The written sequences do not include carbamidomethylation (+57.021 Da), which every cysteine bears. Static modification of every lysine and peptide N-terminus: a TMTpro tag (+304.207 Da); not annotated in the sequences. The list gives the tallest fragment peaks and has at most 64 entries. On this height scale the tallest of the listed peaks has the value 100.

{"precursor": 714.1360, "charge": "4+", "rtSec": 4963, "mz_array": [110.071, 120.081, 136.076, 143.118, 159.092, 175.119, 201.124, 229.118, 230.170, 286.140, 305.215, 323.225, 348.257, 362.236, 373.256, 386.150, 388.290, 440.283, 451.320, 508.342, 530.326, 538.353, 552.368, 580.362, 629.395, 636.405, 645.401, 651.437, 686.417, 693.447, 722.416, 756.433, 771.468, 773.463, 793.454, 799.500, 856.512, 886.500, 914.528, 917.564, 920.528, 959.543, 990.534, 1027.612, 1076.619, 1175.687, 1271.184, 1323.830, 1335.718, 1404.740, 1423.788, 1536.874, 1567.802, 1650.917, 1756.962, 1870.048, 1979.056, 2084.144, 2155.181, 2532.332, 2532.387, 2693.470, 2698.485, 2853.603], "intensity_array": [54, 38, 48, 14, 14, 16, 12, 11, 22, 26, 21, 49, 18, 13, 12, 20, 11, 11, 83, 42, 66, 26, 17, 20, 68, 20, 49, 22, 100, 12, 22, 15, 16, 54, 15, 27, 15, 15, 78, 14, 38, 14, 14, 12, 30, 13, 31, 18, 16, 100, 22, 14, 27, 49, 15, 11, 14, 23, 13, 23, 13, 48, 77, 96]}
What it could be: {"GPAVGIDLGTTYS[Dehydrated]CVGVFQHGK": 0.65, "GPAVGIDLGT[Dehydrated]TYSCVGVFQHGK": 0.10, "GPAVGIDLGTT[Dehydrated]YSCVGVFQHGK": 0.10}
Peak assignments, assuming the first: 110.071 (imm H), 120.081 (imm F), 136.076 (imm Y), 201.124 (internal-ID-CO), 229.118 (internal-ID), 286.140 (internal-GID), 305.215 (whole tag), 362.236 (b1), 386.150 (internal-S[Dehydrated]CVG), 451.320 (y1), 508.342 (y2), 530.326 (b3), 629.395 (b4), 645.401 (y3), 686.417 (b5), 756.433 (y4-NH3), 773.463 (y4), 799.500 (b6), 914.528 (b7), 920.528 (y5), 1027.612 (b8), 1076.619 (y7), 1175.687 (y8), 1335.718 (y9), 1404.740 (y10), 1567.802 (y11)

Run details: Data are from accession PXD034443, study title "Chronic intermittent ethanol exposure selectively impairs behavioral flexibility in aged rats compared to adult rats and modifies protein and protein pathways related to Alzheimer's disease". Origin (species): Rattus norvegicus. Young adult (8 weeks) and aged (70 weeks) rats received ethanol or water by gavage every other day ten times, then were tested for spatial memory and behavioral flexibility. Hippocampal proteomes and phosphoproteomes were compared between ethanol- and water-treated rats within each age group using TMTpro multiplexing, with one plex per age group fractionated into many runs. Conditions of this sample: material: hippocampus; time: young adult (8 weeks old at start); tmt mix: ethanol gavage and water gavage rats; fraction: 12. enzyme=trypsin. Data acquired on Q Exactive HF.